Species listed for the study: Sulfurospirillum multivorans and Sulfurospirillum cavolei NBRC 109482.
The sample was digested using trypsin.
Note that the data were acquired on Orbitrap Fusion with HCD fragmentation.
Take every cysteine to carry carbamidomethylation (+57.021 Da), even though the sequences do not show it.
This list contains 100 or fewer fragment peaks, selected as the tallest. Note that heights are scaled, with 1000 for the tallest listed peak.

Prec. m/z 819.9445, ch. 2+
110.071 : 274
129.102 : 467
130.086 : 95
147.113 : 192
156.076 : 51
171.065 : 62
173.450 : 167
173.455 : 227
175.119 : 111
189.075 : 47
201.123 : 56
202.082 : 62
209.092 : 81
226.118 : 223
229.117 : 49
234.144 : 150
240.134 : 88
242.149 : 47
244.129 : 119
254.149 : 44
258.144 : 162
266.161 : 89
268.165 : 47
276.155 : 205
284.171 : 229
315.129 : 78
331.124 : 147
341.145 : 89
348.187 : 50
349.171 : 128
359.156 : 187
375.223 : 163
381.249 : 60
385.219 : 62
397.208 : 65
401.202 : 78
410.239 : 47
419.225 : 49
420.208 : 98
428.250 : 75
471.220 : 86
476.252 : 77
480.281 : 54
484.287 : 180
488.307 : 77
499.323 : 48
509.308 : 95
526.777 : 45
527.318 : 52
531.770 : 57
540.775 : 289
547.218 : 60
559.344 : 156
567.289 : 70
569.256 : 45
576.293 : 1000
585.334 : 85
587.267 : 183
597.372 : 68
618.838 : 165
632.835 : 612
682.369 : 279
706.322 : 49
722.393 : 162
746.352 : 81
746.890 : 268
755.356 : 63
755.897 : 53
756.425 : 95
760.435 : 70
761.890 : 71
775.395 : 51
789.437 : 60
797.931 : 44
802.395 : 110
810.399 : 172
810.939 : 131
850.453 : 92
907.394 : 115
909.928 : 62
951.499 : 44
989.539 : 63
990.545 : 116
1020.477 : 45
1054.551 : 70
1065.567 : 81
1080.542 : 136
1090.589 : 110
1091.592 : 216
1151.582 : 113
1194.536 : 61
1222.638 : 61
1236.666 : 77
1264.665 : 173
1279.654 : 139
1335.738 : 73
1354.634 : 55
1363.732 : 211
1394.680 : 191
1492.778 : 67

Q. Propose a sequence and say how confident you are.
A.
1. LRDTVHQTEALVEK (prob. 98%)

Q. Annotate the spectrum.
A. [(110.07, "Imm-H"), (129.10, "y1-H2O"), (130.09, "y1-NH3"), (147.11, "y1"), (201.12, "internal TV"), (229.12, "internal VE"), (258.14, "y2-H2O"), (276.16, "y2"), (341.15, "internal QTE-H2O"), (359.16, "internal QTE"), (375.22, "y3"), (385.22, "b3"), (476.25, "b8 2+"), (488.31, "y4"), (531.77, "b9-H2O 2+"), (540.78, "b9 2+"), (559.34, "y5"), (567.29, "b10-H2O 2+"), (576.29, "b10 2+"), (585.33, "b5"), (618.84, "y11-H2O 2+"), (632.84, "b11 2+"), (682.37, "b12 2+"), (722.39, "b6"), (746.89, "b13 2+"), (789.44, "y7"), (810.94, "precursor-H2O 2+"), (850.45, "b7"), (951.50, "b8"), (1054.55, "y9"), (1080.54, "b9"), (1151.58, "b10"), (1236.67, "y11-H2O"), (1264.67, "b11"), (1335.74, "a12"), (1363.73, "b12"), (1492.78, "b13")]